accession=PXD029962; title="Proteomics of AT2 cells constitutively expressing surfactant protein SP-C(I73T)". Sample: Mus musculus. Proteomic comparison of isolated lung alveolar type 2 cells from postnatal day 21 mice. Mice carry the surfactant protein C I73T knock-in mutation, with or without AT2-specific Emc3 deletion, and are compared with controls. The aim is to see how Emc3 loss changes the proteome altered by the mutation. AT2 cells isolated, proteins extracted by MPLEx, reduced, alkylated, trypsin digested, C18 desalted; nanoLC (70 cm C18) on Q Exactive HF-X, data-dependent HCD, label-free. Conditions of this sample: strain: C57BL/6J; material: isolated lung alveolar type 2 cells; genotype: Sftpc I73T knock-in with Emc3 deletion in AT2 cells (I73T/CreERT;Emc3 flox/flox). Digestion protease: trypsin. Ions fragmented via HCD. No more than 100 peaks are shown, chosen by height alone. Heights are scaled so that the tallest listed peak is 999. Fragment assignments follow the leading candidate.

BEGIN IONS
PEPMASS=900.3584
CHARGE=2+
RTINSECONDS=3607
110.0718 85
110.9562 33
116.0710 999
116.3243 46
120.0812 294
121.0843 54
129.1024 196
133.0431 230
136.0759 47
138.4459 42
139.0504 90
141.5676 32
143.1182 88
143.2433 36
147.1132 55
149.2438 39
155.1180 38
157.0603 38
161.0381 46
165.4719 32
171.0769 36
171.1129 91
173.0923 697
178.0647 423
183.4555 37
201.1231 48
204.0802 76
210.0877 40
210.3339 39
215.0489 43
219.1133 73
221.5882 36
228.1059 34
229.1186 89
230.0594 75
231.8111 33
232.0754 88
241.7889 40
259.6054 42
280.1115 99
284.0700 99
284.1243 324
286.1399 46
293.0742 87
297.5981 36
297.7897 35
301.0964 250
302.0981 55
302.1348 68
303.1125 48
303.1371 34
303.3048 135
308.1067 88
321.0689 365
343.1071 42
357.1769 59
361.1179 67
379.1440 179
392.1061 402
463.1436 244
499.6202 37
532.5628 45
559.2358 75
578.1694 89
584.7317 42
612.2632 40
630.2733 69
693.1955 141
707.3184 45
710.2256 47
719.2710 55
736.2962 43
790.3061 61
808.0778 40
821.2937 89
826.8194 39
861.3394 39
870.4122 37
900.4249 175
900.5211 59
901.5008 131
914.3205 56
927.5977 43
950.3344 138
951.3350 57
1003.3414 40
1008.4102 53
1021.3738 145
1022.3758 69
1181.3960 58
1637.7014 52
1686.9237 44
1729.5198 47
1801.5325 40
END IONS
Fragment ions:
mz,ion
116.0710,y1
173.0923,y2
302.1348,y3
321.0689,b2
392.1061,b3
463.1436,b4
578.1694,b5
693.1955,b6
821.2937,b7
950.3344,b8
1021.3738,b9
1181.3960,b10
284.1243,y3-H2O
133.0431,a1
293.0742,a2
143.1182,internal AV-CO
171.1129,internal AV
201.1231,internal VE-CO
204.0802,internal C(+57.02)A-CO
219.1133,internal FA
229.1186,internal VE
232.0754,internal C(+57.02)A
280.1115,internal C(+57.02)F-CO
286.1399,internal VEG
302.0981,internal ADD
303.1125,internal C(+57.02)AA
308.1067,internal C(+57.02)F
343.1071,internal EAC(+57.02)-H2O
357.1769,internal AVEG
361.1179,internal EAC(+57.02)
379.1440,internal AC(+57.02)F
120.0812,imm(F)
121.0843,imm(F) 13C
951.3350,b8 13C
1022.3758,b9 13C
First choice: C(+57.02)C(+57.02)AADDKEAC(+57.02)FAVEGP
ID confidence: very strong
Not ruled out: nothing close
Modified residues: carbamidomethylation on C1, carbamidomethylation on C2 and carbamidomethylation on C10 | Chemical formula: C72H110N20O28S3 | Theoretical neutral mass: 1798.6961 Da | Precursor mass error: +3.4 ppm | Protein's organism: Bos taurus | Neutral mass: 1798.702 Da | Order taken from the database: F11-V13